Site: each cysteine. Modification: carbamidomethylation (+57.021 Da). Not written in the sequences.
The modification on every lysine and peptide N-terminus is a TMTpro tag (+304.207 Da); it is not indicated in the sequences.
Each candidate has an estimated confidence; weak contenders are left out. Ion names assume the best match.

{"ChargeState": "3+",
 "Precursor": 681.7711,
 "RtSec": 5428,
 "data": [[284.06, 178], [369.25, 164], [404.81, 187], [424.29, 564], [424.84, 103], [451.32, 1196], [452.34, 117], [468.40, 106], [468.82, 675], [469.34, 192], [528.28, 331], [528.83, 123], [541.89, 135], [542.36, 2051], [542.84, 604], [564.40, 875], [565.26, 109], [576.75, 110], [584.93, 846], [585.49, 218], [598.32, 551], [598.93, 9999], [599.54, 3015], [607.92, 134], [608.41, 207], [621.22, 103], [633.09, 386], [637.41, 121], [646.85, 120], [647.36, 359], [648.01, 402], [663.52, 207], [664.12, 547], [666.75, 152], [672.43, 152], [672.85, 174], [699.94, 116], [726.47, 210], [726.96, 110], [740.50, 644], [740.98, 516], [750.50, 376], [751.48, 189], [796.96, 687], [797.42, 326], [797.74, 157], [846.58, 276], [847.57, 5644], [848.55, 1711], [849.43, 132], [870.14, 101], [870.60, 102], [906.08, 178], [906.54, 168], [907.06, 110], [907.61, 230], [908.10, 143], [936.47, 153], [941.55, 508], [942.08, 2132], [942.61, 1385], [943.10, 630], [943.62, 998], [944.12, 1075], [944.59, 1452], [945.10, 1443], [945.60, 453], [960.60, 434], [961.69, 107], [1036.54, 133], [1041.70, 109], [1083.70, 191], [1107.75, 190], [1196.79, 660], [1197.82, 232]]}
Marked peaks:
451.32 → y1
564.40 → y2
750.50 → y3
847.57 → y4
424.29 → y4++
960.60 → y5
468.82 → b3++
542.36 → b4++
1196.79 → b5
598.93 → b5++
647.36 → b6++
740.50 → b7++
796.96 → b8++
452.34 → y1 isotope
565.26 → y2 isotope
751.48 → y3 isotope
848.55 → y4 isotope
961.69 → y5 isotope
1197.82 → b5 isotope
Ranking:
1) KAQFLPWLK - 0.99
Molecular formula: C81[13C]21H162N16[15N]6O20
Calculated mass: 2042.2862 Da
Mass error: +2.6 ppm
Protein match: Uncharacterized protein (KY5_2608c, A0A291Q7Z0)
Protein positions: 42-50
Species: Streptomyces formicae
Order not fixed by the main ion series: K1-Q3

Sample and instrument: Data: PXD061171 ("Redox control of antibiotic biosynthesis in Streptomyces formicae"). organism=Streptomyces formicae. Sample details: material: whole-cell biomass; medium: SFM agar; time: 5 days growth. Protein cleavage by trypsin. Recorded with CID fragmentation (instrument: Orbitrap Eclipse). Fragments were measured at unit resolution, so match them within 0.5 m/z.